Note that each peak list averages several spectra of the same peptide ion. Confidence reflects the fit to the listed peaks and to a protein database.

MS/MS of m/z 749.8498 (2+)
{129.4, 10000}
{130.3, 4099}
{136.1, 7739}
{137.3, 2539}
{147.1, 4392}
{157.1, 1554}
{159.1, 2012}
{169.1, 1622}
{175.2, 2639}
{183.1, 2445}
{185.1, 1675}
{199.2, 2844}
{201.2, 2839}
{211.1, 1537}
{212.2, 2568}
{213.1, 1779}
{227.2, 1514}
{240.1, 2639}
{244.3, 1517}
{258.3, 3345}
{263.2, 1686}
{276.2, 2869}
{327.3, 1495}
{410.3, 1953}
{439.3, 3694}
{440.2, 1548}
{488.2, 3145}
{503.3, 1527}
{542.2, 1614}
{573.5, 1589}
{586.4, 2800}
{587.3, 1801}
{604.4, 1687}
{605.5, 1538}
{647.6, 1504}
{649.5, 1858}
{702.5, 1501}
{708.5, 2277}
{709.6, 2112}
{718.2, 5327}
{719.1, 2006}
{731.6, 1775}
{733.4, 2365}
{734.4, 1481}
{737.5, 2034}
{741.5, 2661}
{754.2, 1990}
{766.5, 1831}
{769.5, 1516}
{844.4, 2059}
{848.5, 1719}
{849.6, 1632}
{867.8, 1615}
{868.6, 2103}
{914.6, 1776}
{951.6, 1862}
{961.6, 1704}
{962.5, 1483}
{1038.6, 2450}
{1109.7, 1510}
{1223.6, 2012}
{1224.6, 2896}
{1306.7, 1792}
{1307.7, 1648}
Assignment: KM(ox)DFLDFFYEK
P(correct): 0.99
Modifications: oxidation on M2; Chemical formula: C72H99N13O20S; Bonds covered: 6 of 10
Peak annotations: y1 +K (147.1), y3 +YE (439.3), y4 +F (586.4), y5 +F (733.4), y6 +D (848.5), y7 +L (961.6), b6 (766.5), y2 or b2 (276.2), y9 or b9 (1223.6), Imm-Y (136.1)

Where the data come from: The specimen is from Zea mays. Spectra were acquired by HCD fragmentation. Fragment tolerance: 0.5 m/z.